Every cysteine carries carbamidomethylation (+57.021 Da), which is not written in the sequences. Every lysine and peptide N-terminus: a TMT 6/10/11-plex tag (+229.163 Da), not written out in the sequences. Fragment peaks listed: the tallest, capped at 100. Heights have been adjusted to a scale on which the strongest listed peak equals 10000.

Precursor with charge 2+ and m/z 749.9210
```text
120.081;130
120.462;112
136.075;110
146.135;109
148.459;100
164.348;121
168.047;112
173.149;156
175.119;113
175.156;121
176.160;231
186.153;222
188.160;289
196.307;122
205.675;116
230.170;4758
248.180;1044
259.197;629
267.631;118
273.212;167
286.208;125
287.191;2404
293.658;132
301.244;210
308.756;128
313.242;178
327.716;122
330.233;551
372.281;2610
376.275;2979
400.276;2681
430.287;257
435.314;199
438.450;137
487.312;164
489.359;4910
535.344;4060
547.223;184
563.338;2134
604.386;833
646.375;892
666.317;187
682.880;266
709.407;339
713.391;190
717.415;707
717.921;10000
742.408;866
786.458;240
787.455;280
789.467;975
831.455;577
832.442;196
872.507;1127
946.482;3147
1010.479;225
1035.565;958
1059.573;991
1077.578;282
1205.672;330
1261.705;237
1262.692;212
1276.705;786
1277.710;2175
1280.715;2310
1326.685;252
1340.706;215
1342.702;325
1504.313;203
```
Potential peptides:
1. GLYM[Oxidation]ANDLK [0.99]
Mods: oxidation on M4 | Precursor mass error: +0.5 ppm | Share of listed intensity explained: 75% | Bond coverage: 7 of 8 | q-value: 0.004 | Source protein: Glutathione S-transferase kappa 1 (GSTK1, Q9Y2Q3) | Location: 63-71 | Taxon: Homo sapiens | Observed mass: 1497.827 Da | Residues the ladder does not order: A5-N6
Fragment matches: immonium Y at 136.075; whole tag at 230.170; a1 at 259.197; b1 at 287.191; a2 at 372.281; y1 at 376.275; b2 at 400.276; y2 at 489.359; a3 at 535.344; b3 at 563.338; y3 at 604.386; b4-CH4SO at 646.375; b5-CH4SO at 717.415; parent-CH4SO++ at 717.921; y5 at 789.467; b6-CH4SO at 831.455; y6-CH4SO at 872.507; b7-CH4SO at 946.482; b7 at 1010.479; y7-CH4SO at 1035.565; b8-CH4SO at 1059.573

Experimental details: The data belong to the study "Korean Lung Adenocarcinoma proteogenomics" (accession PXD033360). The sample was taken from Homo sapiens. Experimental condition: material: lung tissue; clinical group: never-smoker lung adenocarcinoma without EGFR or ALK alteration; extract: tryptic peptides, high-pH reversed-phase fraction, global proteome; fraction: 4. Protease: trypsin. Note that the data were acquired on Q Exactive with HCD fragmentation.